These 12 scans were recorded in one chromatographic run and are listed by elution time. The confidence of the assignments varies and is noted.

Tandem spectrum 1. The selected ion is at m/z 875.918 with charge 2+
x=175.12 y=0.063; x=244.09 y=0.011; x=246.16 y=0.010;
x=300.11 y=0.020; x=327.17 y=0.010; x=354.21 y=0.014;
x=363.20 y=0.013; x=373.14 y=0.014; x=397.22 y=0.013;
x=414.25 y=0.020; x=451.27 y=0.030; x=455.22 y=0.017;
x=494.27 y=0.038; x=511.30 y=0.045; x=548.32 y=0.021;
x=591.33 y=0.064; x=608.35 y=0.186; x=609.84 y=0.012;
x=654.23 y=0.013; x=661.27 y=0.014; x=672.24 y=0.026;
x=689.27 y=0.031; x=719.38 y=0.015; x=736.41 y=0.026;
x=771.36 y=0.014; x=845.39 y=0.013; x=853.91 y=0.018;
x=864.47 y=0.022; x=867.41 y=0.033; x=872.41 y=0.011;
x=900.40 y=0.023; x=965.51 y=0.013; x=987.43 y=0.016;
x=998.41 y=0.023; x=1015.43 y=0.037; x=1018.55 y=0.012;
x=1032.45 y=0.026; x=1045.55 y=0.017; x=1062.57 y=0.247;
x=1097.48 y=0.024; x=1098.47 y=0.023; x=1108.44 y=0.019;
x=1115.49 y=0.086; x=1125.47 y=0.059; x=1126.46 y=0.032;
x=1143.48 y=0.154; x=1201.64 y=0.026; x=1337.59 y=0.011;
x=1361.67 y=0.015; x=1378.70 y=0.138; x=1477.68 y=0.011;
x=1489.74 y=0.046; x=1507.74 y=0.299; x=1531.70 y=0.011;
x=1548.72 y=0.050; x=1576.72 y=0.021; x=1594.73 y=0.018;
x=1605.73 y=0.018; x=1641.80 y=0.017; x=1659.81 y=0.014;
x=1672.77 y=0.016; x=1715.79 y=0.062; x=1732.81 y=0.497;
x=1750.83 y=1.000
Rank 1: QDEC[Carbamidomethyl]RPTQQPPPAAR (leaning)
Assignments: 1750.83 [precursor], 1507.74 [y13], 1062.57 [y10], 608.35 [y6], 1143.48 [b9], 1378.70 [y12], 1115.49 [a9], 591.33 [y6-NH3], 175.12 [y1], 1125.47 [b9-H2O], 1548.72 [a14], 1489.74 [y13-H2O], 511.30 [y5], 494.27 [y5-NH3], 1015.43 [b8], 867.41 [precursor-NH3++], 1126.46 [b9-NH3], 689.27 [b5], 736.41 [y7], 1201.64 [y11-NH3], 672.24 [b5-NH3], 998.41 [b8-NH3], 864.47 [y8], 1576.72 [b14], 414.25 [y4], 1605.73 [y14-NH3], 455.22 [int. PTQQ], 1045.55 [y10-NH3], 987.43 [a8], 719.38 [y7-NH3], 1361.67 [y12-NH3], 661.27 [a5], 373.14 [b3], 363.20 [int. PPPA], 397.22 [y4-NH3], 965.51 [y9], 609.84 [y11++], 1337.59 [b11], 244.09 [b2], 327.17 [int. PTQ], 246.16 [y2]

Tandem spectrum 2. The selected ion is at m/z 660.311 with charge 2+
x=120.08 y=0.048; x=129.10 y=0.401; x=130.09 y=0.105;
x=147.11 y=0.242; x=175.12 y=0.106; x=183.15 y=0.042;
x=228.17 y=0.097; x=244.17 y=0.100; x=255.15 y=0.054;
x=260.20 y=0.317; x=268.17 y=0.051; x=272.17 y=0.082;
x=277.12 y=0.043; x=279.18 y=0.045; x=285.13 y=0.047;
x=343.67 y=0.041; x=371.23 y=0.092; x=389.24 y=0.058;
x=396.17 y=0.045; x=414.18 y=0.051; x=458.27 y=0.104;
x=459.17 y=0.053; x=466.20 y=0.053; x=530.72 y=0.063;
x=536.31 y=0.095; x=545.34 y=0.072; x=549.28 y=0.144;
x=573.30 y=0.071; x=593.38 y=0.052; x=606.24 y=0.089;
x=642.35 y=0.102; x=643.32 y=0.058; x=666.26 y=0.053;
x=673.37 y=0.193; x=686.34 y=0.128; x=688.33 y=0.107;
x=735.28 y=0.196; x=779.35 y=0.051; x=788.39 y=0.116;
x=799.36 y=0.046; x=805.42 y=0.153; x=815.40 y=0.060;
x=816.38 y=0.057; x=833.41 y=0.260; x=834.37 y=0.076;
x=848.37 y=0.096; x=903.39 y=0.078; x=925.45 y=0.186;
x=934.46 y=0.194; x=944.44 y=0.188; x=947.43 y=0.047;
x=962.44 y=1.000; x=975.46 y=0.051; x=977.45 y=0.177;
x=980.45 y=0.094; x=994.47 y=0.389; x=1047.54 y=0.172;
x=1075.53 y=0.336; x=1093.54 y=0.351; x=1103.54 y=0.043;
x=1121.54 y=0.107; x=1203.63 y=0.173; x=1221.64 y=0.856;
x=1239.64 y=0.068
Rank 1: KVS[Phospho]HDHFEIK (confident)
Assignments: 962.44 [b8-H3PO4], 129.10 [y1-H2O], 994.47 [y8-H3PO4], 1093.54 [y9-H3PO4], 1075.53 [b9-H3PO4], 260.20 [y2], 833.41 [b7-H3PO4], 147.11 [y1], 673.37 [y5], 925.45 [y7], 549.28 [b5-H3PO4], 686.34 [b6-H3PO4], 788.39 [y6], 130.09 [y1-NH3], 228.17 [b2], 536.31 [y4], 371.23 [y3-H2O], 530.72 [b8++], 389.24 [y3], 466.20 [b7++], 414.18 [int. HFE], 120.08 [Imm-F], 285.13 [int. HF], 396.17 [int. HFE-H2O], 277.12 [int. FE], 343.67 [b6-H3PO4++]

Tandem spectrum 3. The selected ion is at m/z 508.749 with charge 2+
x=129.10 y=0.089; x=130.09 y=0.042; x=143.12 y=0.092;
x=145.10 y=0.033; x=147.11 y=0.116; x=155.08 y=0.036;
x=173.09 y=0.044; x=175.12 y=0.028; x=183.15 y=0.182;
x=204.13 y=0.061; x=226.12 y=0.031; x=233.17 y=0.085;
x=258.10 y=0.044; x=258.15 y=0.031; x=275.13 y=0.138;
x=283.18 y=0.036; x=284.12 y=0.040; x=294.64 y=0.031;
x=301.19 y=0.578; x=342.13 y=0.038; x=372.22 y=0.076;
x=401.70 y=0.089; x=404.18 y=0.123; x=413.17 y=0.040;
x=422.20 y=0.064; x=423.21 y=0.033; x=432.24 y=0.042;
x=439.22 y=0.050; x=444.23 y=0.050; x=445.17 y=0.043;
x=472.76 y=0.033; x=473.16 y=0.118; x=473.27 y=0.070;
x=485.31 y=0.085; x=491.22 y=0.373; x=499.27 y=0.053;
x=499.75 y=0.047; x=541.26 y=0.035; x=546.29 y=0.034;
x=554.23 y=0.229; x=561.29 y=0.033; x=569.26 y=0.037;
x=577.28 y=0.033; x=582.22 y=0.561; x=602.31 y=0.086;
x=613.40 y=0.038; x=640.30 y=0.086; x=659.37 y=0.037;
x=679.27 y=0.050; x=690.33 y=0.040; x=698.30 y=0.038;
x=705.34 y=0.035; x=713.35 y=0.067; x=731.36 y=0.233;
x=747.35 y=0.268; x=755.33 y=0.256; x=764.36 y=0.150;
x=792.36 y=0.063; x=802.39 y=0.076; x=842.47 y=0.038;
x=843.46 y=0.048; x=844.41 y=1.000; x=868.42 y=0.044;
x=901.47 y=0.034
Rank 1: FIDYQSSR selected as M+1 (leaning)
Assignments: 755.33 [y6], 640.30 [y5], 233.17 [a2], 868.42 [y7], 175.12 [y1]

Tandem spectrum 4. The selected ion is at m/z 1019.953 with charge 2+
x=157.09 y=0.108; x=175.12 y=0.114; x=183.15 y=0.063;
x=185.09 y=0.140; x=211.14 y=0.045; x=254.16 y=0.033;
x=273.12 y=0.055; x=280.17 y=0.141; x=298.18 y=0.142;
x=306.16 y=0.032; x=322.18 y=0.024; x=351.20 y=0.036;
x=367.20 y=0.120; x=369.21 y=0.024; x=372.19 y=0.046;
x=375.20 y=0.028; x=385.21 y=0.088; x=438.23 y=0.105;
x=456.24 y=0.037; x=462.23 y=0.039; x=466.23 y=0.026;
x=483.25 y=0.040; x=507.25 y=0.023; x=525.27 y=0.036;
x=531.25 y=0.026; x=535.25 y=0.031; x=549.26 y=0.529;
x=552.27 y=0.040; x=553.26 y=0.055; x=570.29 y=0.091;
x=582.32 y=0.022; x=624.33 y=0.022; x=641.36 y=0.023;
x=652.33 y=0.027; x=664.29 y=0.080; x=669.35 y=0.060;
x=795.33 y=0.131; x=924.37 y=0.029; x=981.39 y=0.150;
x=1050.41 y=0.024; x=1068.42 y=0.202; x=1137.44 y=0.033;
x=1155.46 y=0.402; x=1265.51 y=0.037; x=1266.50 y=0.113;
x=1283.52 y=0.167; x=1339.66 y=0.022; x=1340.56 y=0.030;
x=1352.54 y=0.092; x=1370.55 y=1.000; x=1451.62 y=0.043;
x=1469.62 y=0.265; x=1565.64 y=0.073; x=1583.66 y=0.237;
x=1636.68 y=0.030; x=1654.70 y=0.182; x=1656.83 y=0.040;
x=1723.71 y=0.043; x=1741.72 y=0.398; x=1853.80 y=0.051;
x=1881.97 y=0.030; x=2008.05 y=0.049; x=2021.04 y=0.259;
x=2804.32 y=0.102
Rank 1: SP[Oxidation]IAANVSQSSGEMDSSAER (tentative)
Assignments: 1370.55 [y13], 549.26 [y5], 1155.46 [y11], 1469.62 [y14], 1583.66 [y15], 1068.42 [y10], 1654.70 [y16], 1283.52 [y12], 981.39 [y9], 298.18 [int. P[Oxidation]IA], 795.33 [y7], 367.20 [b4-H2O], 175.12 [y1], 1266.50 [y12-NH3], 438.23 [b5-H2O], 1352.54 [y13-H2O], 570.29 [b6], 385.21 [b4], 664.29 [y6], 1565.64 [y15-H2O], 669.35 [b7], 553.26 [b6-NH3], 372.19 [int. ANVS], 1451.62 [y14-H2O], 552.27 [b6-H2O], 483.25 [int. P[Oxidation]IAAN], 462.23 [y4], 456.24 [b5], 1265.51 [y12-H2O], 1137.44 [y11-H2O], 1636.68 [y16-H2O], 924.37 [y8], 375.20 [y3], 652.33 [b7-NH3], 531.25 [y5-H2O], 1050.41 [y10-H2O], 369.21 [int. P[Oxidation]IAA], 641.36 [a7]

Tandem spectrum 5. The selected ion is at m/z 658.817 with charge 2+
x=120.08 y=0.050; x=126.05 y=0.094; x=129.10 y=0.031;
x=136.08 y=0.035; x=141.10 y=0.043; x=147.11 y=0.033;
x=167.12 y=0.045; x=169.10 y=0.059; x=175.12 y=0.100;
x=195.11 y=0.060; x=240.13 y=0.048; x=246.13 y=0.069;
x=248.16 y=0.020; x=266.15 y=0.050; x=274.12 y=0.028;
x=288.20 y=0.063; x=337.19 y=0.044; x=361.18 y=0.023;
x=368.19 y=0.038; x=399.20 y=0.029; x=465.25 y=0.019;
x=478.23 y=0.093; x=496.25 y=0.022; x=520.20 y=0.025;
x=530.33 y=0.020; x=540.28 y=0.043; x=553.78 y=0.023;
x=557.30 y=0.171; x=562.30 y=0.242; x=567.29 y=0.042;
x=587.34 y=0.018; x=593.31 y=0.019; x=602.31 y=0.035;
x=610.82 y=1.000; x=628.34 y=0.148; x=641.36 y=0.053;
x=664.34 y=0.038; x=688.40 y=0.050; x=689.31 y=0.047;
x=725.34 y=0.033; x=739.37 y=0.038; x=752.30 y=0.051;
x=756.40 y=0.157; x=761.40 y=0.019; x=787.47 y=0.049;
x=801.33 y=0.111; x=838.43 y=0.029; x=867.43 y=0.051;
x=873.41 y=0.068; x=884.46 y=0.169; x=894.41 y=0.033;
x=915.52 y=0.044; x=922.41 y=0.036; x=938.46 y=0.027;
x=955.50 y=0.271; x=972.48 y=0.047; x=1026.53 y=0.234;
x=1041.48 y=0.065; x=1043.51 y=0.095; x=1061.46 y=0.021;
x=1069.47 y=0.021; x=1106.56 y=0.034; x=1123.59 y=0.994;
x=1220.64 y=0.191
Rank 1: C[Carbamidomethyl]LAVGGGDVAFTK + a sodium ion in place of a proton (+21.982 Da) (site open) (tentative)
Assignments: 1043.51 [y11], 478.23 [y10-NH3++], 246.13 [a2], 873.41 [y9], 1041.48 [a11], 752.30 [b8], 972.48 [y10], 922.41 [b10], 147.11 [y1], 894.41 [a10], 129.10 [y1-H2O], 274.12 [b2], 1069.47 [b11], 248.16 [y2]

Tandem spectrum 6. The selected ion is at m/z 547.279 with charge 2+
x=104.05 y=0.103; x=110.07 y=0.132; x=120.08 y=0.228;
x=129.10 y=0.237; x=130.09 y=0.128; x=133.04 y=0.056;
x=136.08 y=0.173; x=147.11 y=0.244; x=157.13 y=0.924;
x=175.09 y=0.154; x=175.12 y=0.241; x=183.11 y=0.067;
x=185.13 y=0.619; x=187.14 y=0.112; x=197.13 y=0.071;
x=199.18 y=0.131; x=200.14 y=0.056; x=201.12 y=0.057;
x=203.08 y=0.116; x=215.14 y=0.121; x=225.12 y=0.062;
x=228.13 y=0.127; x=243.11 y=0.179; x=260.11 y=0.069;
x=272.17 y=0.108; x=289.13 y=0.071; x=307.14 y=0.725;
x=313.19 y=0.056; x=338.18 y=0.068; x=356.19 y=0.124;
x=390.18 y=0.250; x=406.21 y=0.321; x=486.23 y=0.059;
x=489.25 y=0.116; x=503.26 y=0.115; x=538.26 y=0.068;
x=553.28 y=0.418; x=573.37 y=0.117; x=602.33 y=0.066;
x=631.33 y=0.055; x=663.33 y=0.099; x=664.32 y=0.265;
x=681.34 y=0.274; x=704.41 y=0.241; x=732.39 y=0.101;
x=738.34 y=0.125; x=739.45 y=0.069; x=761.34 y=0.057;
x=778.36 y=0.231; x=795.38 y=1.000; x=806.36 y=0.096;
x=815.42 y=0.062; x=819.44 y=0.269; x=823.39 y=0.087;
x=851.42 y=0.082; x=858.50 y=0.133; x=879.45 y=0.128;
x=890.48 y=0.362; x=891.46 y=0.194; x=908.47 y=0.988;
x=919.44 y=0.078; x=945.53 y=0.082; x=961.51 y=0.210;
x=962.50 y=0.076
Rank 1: MAADMALTIR selected as M+1 (fairly confident)
Assignments: 890.48 [y8], 819.44 [y7], 704.41 [y6], 175.12 [y1], 961.51 [y9], 175.09 [a2], 573.37 [y5], 203.08 [b2]

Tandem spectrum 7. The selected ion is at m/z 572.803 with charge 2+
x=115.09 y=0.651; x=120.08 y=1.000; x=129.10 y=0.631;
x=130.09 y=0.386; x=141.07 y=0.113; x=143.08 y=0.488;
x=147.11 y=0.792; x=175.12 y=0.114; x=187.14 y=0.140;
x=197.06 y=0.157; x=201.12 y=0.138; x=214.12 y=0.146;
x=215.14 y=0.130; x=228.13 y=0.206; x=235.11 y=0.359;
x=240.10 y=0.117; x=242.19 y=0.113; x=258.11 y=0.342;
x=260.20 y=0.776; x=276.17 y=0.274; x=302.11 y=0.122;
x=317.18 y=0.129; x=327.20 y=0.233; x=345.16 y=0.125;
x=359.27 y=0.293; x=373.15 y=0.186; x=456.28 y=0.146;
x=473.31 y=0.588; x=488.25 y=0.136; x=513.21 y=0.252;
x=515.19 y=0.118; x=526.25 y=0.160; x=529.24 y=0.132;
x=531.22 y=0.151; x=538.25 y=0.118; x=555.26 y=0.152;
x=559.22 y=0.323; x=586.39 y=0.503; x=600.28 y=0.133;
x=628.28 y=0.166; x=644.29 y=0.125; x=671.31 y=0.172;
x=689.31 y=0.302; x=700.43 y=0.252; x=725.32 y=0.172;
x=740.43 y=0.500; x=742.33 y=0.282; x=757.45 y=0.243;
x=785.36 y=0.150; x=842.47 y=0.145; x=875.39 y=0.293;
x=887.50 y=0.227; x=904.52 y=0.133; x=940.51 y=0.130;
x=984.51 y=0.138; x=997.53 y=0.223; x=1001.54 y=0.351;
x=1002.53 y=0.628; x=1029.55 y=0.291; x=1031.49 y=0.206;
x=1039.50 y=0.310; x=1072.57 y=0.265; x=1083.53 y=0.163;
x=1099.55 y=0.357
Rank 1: unidentified

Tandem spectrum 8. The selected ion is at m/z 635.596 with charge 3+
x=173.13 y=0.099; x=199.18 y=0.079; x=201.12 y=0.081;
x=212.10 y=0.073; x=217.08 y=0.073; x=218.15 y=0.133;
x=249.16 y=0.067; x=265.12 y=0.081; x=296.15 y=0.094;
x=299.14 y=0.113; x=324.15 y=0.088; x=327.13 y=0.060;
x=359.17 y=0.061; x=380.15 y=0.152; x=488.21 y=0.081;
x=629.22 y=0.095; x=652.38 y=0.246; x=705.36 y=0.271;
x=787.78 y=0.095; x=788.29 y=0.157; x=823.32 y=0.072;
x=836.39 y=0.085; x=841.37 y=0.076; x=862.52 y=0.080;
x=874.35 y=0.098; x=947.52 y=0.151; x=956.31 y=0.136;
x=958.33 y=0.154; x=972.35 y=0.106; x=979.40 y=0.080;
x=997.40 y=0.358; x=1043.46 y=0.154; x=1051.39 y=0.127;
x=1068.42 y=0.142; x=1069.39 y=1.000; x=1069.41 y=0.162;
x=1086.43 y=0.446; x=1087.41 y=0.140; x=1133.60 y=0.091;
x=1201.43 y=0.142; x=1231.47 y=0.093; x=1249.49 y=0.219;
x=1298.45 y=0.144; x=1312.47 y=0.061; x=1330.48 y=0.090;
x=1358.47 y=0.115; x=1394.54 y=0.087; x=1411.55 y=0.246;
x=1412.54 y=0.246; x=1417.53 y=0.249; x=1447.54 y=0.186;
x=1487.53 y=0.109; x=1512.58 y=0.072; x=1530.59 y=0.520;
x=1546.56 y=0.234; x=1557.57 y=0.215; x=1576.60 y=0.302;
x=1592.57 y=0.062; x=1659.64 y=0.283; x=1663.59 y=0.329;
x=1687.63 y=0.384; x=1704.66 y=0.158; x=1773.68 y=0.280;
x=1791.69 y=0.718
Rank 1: LSEYYYPDMPNFEAK, carrying a calcium ion in place of two protons (+37.947 Da) at an undetermined site (fairly confident)
Assignments: 1069.39 [b8], 1791.69 [y14], 1086.43 [y9], 1687.63 [b13], 1659.64 [a13], 1773.68 [y14-H2O], 705.36 [y6], 1412.54 [y11], 1249.49 [y10], 1704.66 [y13], 380.15 [int. SEY], 1068.42 [y9-H2O], 218.15 [y2], 299.14 [int. YY-CO], 972.35 [y8-NH3], 173.13 [a2], 1231.47 [y10-H2O], 1394.54 [y11-H2O], 836.39 [y7], 488.21 [int. PNFE], 201.12 [b2], 212.10 [int. PN], 217.08 [int. SE], 359.17 [int. PNF], 327.13 [int. YY]

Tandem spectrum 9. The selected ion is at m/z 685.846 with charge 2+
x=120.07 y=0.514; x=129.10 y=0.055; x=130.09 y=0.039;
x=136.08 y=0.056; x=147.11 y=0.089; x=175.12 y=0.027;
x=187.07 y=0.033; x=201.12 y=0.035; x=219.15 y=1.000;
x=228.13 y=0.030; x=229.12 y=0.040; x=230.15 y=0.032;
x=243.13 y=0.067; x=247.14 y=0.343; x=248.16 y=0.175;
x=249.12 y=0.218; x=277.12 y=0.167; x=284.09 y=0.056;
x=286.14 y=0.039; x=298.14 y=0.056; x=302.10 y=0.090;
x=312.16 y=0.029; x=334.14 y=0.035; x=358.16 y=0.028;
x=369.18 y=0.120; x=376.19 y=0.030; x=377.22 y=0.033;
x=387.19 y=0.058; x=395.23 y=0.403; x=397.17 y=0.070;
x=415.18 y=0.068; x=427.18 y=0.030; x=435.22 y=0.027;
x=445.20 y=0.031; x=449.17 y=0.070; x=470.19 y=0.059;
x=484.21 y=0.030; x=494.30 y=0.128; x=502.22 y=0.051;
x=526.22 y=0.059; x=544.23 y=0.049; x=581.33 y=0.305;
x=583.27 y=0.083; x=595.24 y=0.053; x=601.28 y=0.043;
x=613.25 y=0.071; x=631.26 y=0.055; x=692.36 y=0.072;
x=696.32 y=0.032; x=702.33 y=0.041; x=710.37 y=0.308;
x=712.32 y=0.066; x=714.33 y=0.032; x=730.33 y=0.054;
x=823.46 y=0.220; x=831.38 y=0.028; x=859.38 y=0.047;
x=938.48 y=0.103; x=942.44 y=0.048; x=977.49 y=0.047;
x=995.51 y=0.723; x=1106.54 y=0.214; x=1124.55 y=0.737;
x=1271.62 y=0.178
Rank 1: VFEGDIESVFTK (leaning)
Assignments: 219.15 [a2], 1124.55 [y10], 995.51 [y9], 395.23 [y3], 247.14 [b2], 710.37 [y6], 581.33 [y5], 823.46 [y7], 249.12 [int. FT], 1106.54 [y10-H2O], 1271.62 [y11], 248.16 [y2], 277.12 [int. FE], 494.30 [y4], 938.48 [y8], 302.10 [int. EGD], 147.11 [y1], 692.36 [y6-H2O], 449.17 [int. FEGD], 415.18 [int. EGDI], 243.13 [int. IE], 284.09 [int. EGD-H2O], 129.10 [y1-H2O], 977.49 [y9-H2O], 859.38 [b8-H2O], 229.12 [int. DI], 130.09 [y1-NH3], 286.14 [int. GDI], 201.12 [int. DI-CO], 334.14 [int. FEG], 377.22 [y3-H2O], 187.07 [int. EG], 230.15 [y2-H2O], 376.19 [b3], 435.22 [int. SVFT]

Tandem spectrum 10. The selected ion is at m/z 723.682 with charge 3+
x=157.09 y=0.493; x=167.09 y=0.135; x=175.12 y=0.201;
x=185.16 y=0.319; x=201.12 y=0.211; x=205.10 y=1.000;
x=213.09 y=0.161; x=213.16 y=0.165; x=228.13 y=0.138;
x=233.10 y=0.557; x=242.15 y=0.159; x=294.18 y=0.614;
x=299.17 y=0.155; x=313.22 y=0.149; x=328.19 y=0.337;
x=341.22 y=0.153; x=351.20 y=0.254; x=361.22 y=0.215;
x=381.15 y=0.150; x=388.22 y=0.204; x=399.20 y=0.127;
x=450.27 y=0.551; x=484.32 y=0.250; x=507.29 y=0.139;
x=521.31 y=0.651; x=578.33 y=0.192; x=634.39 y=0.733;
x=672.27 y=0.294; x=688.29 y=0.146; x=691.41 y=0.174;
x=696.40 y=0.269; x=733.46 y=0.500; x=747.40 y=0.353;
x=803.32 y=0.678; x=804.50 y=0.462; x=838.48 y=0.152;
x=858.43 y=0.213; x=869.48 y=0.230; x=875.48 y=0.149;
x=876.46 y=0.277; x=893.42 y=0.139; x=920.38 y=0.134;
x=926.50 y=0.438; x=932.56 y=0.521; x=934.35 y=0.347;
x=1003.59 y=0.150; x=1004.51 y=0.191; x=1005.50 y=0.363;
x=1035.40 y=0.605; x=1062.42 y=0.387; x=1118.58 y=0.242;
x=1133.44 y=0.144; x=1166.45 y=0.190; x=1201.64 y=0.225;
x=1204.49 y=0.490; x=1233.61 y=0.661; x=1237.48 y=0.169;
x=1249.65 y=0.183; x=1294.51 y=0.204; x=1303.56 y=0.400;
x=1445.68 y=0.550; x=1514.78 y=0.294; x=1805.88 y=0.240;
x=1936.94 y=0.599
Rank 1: TMMYQH[Carbamidomethyl]ADMAGAAVIAGVFK (leaning)
Assignments: 205.10 [a2], 634.39 [y6], 521.31 [y5], 294.18 [y2], 1035.40 [b8], 1936.94 [y18], 233.10 [b2], 450.27 [y4], 932.56 [y10], 733.46 [y7], 804.50 [y8], 185.16 [int. VI-CO], 1514.78 [y15], 1805.88 [y17], 1294.51 [b11], 1166.45 [b9], 1249.65 [y13], 1237.48 [b10], 213.16 [int. VI], 242.15 [int. AAV], 299.17 [int. GAAV], 341.22 [int. VIAG], 1003.59 [y11], 381.15 [int. H[Carbamidomethyl]AD], 228.13 [int. AGV], 920.38 [b7]

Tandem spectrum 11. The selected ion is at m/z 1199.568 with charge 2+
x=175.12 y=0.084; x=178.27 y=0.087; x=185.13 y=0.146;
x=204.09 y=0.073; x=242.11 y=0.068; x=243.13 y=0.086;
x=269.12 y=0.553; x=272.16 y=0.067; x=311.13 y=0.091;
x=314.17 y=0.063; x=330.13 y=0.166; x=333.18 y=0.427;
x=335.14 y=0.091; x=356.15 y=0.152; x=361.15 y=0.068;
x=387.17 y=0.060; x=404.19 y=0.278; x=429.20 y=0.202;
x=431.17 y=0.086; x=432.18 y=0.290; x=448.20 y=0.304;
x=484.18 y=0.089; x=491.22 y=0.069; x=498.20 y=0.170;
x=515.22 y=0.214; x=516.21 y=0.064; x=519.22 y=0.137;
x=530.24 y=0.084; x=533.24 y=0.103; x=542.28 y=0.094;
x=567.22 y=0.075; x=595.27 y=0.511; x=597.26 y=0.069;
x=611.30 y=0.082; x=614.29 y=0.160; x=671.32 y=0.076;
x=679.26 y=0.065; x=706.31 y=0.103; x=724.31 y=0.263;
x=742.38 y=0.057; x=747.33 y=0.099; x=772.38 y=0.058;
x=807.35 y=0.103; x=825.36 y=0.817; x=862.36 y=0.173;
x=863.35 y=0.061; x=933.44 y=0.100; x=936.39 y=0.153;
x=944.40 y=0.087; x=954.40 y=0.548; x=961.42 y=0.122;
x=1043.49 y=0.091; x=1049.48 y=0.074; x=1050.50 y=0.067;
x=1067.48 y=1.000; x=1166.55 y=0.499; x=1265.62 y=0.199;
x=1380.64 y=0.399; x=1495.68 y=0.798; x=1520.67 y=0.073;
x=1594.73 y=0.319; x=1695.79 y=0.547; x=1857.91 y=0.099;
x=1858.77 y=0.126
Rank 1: IASPGNYTVDDVVLETEFDGEK (confident)
Assignments: 1067.48 [y9], 825.36 [y7], 1495.68 [y13], 269.12 [int. PGN], 954.40 [y8], 1695.79 [y15], 595.27 [y5], 1166.55 [y10], 333.18 [y3], 1380.64 [y12], 1594.73 [y14], 448.20 [y4], 432.18 [int. PGNY], 724.31 [y6], 1265.62 [y11], 330.13 [int. VDD], 936.39 [y8-H2O], 356.15 [int. SPGN], 185.13 [b2], 706.31 [y6-H2O], 807.35 [y7-H2O], 335.14 [int. GNY], 243.13 [int. LE], 431.17 [y4-NH3], 1049.48 [y9-H2O], 242.11 [int. SPG], 272.16 [b3], 314.17 [int. DVV]

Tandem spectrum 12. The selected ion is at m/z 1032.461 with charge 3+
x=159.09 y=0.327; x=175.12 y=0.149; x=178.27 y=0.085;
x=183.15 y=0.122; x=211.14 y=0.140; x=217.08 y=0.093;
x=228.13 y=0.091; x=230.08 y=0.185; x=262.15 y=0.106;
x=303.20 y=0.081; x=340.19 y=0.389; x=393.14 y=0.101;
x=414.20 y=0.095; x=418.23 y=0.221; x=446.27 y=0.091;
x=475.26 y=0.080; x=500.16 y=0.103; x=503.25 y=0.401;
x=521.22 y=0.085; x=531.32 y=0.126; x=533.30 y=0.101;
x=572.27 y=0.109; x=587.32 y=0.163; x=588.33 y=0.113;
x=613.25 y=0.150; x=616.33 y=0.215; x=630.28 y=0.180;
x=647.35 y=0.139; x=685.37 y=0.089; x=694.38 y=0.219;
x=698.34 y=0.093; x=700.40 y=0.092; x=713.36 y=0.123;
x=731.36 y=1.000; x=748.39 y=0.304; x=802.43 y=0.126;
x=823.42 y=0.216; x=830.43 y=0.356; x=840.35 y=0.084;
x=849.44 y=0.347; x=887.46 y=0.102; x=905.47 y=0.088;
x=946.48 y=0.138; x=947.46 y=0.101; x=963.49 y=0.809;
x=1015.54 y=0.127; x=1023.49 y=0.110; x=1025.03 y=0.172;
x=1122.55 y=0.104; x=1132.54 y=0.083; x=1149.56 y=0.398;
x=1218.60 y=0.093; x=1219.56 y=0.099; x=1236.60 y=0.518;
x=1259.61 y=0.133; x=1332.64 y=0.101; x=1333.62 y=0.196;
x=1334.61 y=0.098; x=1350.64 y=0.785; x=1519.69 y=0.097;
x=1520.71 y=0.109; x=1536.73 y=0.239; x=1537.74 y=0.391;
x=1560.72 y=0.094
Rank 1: TDADNLIN[Deamidated]EC[Carbamidomethyl]ANNIWNSWNTTNSALSR (doubtful) or TDADNLINEC[Carbamidomethyl]AN[Deamidated]NIWNSWNTTNSALSR (doubtful) or TDADNLINEC[Carbamidomethyl]ANN[Deamidated]IWNSWNTTNSALSR (doubtful)
Assignments for the first candidate: 731.36 [y7-NH3], 963.49 [y9], 1350.64 [y12], 1236.60 [y11], 1149.56 [y10], 1537.74 [y13 isotope], 849.44 [y8], 159.09 [Imm-W], 748.39 [y7], 1536.73 [y13], 1333.62 [y12-NH3], 230.08 [int. DN], 630.28 [b6], 613.25 [b6-NH3], 175.12 [y1], 647.35 [y6], 262.15 [y2], 500.16 [b5-NH3], 1332.64 [y12-H2O], 533.30 [y5], 1219.56 [y11-NH3], 1519.69 [y13-NH3], 414.20 [int. ADNL], 1218.60 [y11-H2O], 217.08 [b2], 446.27 [y4], 228.13 [int. NL], 1132.54 [y10-NH3]

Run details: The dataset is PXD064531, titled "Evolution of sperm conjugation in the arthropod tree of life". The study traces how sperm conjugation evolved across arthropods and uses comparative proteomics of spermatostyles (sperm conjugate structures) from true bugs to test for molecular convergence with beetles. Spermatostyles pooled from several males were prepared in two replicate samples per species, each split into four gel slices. The sample: organism: Cuerna striata; material: spermatostyles (pooled from several males); extract: SDS-PAGE gel slice, in-gel tryptic digest; fraction: gel slice 2. The digest was prepared with trypsin. Data acquired on Orbitrap Fusion Lumos.